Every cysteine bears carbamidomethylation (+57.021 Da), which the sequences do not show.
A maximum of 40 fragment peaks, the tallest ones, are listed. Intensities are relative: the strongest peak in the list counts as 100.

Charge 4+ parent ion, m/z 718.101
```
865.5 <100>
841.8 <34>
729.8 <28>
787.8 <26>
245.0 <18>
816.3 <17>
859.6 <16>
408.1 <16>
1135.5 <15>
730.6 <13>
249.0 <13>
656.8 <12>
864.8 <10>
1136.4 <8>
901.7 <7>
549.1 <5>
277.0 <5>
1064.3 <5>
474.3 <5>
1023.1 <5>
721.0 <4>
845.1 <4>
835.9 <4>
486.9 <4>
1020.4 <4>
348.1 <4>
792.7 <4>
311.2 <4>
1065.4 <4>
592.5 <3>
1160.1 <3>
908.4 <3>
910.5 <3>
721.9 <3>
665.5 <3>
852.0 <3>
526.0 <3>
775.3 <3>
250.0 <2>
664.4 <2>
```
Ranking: {"(+26)-SYAYSLRNSLDDPNLKDKVDASDKE": "35%", "other": "65%"}
Neutral mass: 2868.375 Da
Annotation: 249.0 a2, 277.0 b2, 348.1 b3, 549.1 y5, 664.4 y6, 729.8 y13++, 787.8 y14++, 841.8 y22+++, 845.1 y15++, 865.5 y23+++ or b23+++, 901.7 y16++

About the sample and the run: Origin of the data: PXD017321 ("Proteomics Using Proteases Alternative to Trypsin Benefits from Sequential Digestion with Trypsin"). Sample species: Schizosaccharomyces pombe OY26. Sample details: strain: oy26; material: whole cell lysate; extract: in-gel digest with GluC. The digest was prepared with Glu-C. The mass spectrometer used was LTQ Orbitrap Elite, with CID as the fragmentation method. Fragments were measured at unit resolution, so match them within 0.5 m/z.